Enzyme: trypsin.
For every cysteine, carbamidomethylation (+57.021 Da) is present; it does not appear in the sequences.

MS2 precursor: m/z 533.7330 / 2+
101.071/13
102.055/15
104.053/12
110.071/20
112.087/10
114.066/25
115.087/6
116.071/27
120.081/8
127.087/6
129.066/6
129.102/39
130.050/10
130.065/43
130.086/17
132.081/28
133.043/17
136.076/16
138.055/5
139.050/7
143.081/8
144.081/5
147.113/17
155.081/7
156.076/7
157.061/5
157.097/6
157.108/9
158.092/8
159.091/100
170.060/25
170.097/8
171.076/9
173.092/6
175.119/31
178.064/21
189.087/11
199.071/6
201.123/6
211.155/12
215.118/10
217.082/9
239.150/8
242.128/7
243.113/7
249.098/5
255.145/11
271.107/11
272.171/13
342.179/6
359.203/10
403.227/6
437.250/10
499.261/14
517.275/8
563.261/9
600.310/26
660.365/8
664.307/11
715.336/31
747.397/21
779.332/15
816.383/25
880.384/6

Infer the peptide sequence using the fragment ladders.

Precursor: m/z 533.7330; charge: 2+; neutral mass: 1065.451 Da.

y ladder from the C-terminus, baseline water + proton = 19.018:
y1 175.119: +156.101 = R
y2 272.171: +97.052 = P
y3 359.203: +87.032 = S
y5 563.261: +204.058 = perhaps G + M(+15.99) (order unknown)
y6 664.307: +101.046 = T
y7 779.332: +115.025 = D
y8 880.384: +101.052 = T
From: last y ion; to: whole peptide (MH+); difference: 186.07 = W

From these steps alone: WTDT(204.058 Da)SPR.

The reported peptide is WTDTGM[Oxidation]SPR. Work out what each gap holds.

204.058: GM[Oxidation], 204.057 by calculation
Calculated mass 1065.455 Da; observed 1065.451 Da.

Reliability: 0.99
What each peak is:
y1+: 175.12
y2+: 272.17
y3+: 359.20
y5+: 563.26
y6+: 664.31
y7+: 779.33
y8+: 880.38
y1-H2O+: 157.11
y1-NH3+: 158.09
y2-NH3+: 255.15
y3-NH3+: 342.18
y5-CH4SO+: 499.26
y6-CH4SO+: 600.31
y7-CH4SO+: 715.34
y8-CH4SO+: 816.38
Imm-M: 104.05
Imm-R-NH3: 112.09
Imm-W: 159.09